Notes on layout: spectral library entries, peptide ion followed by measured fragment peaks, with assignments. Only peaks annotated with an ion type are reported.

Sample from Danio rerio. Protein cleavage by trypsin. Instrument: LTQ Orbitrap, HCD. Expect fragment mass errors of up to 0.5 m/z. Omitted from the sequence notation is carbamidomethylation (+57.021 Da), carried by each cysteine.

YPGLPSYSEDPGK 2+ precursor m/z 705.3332
129.1   6% y1-H2O
147.1   7% y1
204.1   7% y2
233.1   9% a2
261.2   8% b2
301.1   63% y3
318.1   28% b3
403.2   35% a4
431.2   21% b4
490.2   12% y9++
623.8   21% y12++
632.2   5% y6
696.6   12% parent-H2O++
795.4   4% y7
882.2   8% y8
961.4   6% y9-H2O
979.4   100% y9
980.4   34% y9 iso1
1092.5   3% y10
1109.4   23% b10
1110.4   7% b10 iso1
1149.5   16% y11
1150.5   8% y11 iso1
1246.6   4% y12
Estimated probability: 99%

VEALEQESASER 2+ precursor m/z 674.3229
157.1   12% y1-H2O
175.2   46% y1
201.1   55% a2
229.2   38% b2
300.2   71% b3
549.1   47% y5
665.0   31% parent-H2O++
789.3   22% y7-NH3
806.3   59% y7
807.2   23% y7 iso1
918.4   28% y8-NH3
935.4   100% y8
1048.4   41% y9
1119.5   58% y10
1155.4   12% b11-H2O
Estimated probability: 99%